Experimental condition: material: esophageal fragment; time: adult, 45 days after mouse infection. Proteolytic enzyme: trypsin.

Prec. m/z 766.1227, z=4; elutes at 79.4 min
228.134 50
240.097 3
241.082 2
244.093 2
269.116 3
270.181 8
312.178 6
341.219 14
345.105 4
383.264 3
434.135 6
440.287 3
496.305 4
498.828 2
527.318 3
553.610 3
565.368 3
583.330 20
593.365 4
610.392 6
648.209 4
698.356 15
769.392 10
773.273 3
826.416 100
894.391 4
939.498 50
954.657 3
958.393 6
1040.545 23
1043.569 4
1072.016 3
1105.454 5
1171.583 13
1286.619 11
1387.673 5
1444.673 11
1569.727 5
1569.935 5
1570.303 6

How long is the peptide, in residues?
Peptide length = 29 residues.

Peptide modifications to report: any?
Yes, the peptide is modified: carbamidomethylation on C15.

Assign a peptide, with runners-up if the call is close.
LNIVGLVGSIDNDFC[Carbamidomethyl]GTDMTIGADSALHR
Confidence: high, 99%

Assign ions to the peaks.
y2 +HR	312.178
y4 +AL	496.305
y5 +S	583.330
y6 +D	698.356
y7 +A	769.392
y8 +G	826.416
y9 +I	939.498
y10 +T	1040.545
y11 +M	1171.583
y12 +D	1286.619
y13 +T	1387.673
y14 +G	1444.673
b2 +LN	228.134
b3 +I	341.219
b4 +V	440.287
b6 +GL	610.392
b6-NH3	593.365
GAD internal	244.093
IVG internal	270.181
DND internal	345.105
IVGL internal	383.264
C[Carbamidomethyl]GTD internal	434.135

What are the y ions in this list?
y2, y4, y5, y6, y7, y8, y9, y10, y11, y12, y13 and y14.

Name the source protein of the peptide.
ATP-dependent 6-phosphofructokinase (PFK, Q27778), residues 158 to 186; it is shared, with other genes numbering 2.